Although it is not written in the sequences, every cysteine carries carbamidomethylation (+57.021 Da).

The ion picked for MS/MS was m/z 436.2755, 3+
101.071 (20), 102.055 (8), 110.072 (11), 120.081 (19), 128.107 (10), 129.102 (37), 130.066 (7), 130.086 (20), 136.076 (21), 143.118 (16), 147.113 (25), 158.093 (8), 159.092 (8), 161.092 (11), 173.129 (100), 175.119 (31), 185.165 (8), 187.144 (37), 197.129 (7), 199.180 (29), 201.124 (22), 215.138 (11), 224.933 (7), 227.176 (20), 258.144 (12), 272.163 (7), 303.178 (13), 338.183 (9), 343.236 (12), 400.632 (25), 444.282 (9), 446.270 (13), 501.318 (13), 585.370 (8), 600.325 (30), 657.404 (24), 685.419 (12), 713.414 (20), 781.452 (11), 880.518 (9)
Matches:
1. TVLLVTHVTPVK - very high, 99%
Calculated mass: 1305.8020 Da | Error: +2.0 ppm | Bond coverage: 6 of 11 | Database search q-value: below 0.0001 | Protein match: Bifunctional RNase H/acid phosphatase (OGH68_10115, A0ABY6I4A7) | Protein positions: 367-378
Ions assigned:
immonium H	110.072
y_1-H2O	129.102
y_1-NH3	130.086
y_1	147.113
a_2	173.129
b_2	201.124
int VTH	338.183
y_3	343.236
y_4	444.282
y_7	781.452
y_8	880.518

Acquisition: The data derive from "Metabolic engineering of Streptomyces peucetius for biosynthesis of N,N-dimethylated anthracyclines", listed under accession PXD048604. Source organism: Streptomyces peucetius subsp. caesius. Protein cleavage by trypsin. Acquisition details: instrument Q Exactive HF, fragmentation HCD.